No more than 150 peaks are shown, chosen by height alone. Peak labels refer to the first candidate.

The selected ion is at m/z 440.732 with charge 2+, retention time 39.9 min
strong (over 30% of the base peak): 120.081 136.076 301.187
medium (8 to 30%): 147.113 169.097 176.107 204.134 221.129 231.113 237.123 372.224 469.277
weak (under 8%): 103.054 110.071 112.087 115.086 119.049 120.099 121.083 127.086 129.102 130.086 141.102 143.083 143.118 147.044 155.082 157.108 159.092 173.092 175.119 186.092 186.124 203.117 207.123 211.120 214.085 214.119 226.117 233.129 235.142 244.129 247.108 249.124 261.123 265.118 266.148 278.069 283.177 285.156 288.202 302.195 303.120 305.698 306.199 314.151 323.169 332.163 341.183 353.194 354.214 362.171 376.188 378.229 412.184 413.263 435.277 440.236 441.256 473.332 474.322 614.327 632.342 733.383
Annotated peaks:
  147.113 y1
  204.134 y2
  301.187 y3
  372.224 y4
  469.277 y5
  235.142 y5 2+
  632.342 y6
  733.383 y7
  249.124 b2
  412.184 b3
  129.102 y1-H2O
  130.086 y1-NH3
  186.124 y2-H2O
  283.177 y3-H2O
  354.214 y4-H2O
  231.113 b2-H2O
  221.129 a2
  127.086 int(PG-CO)
  141.102 int(PA-CO)
  155.082 int(PG)
  169.097 int(PA)
  226.117 int(APG)
  233.129 int(YP-CO)
  237.123 int(TY-CO)
  247.108 int(TY-H2O)
  261.123 int(YP)
  265.118 int(TY)
  266.148 int(PAP)
  323.169 int(PAPG)
  332.163 int(YPA)
  362.171 int(TYP)
  120.081 imm F
  136.076 imm Y
  121.083 imm F isotope
Best match: FTYPAPGK
Match probability: 0.99
Not ruled out: none
PTMs: none | Theoretical neutral mass: 879.4491 Da | Explained intensity: 81% | Backbone bonds with an ion: 7 of 7 | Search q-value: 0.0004 | Precursor neutral mass: 879.449 Da

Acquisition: The sample was sourced from Haloferax volcanii. Nickel-chelating Sepharose affinity eluates dialyzed, trypsin digested, C18 desalted; nanoLC on 50 cm C18 column, Orbitrap Velos Pro, data-dependent CID or HCD MS/MS; Proteome Discoverer SEQUEST search. Recorded for this sample: material: cytoplasmic extract, nickel affinity eluate; extract: His6-tag co-affinity isolation, tryptic digest. Cleaved with trypsin. These are HCD spectra acquired on LTQ Orbitrap Velos.